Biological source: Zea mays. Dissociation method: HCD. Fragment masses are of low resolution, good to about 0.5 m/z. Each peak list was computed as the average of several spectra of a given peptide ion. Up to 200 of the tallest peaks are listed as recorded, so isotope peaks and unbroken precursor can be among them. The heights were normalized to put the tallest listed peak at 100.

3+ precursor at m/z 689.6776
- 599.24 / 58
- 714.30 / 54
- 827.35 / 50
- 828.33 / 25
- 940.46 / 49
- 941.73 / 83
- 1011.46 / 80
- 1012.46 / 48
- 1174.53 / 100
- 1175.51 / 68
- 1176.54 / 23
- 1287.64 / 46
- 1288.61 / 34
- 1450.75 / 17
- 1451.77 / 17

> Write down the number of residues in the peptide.
It contains 19 residues.

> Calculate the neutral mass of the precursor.
2066.011 Da [(m/z − 1.00728) × 3].

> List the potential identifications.
AIGGSGSSYLYALLDHEWK
Estimated confidence: very strong
Runners-up: none in contention

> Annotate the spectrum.
599.24 y4+, 714.30 y5+, 827.35 y6+, 828.33 y6+ M+1, 940.46 y7+, 941.73 y17++, 1011.46 y8+, 1012.46 y8+ M+1, 1174.53 y9+, 1175.51 y9+ M+1, 1287.64 y10+, 1288.61 y10+ M+1, 1450.75 y11+, 1451.77 y11+ M+1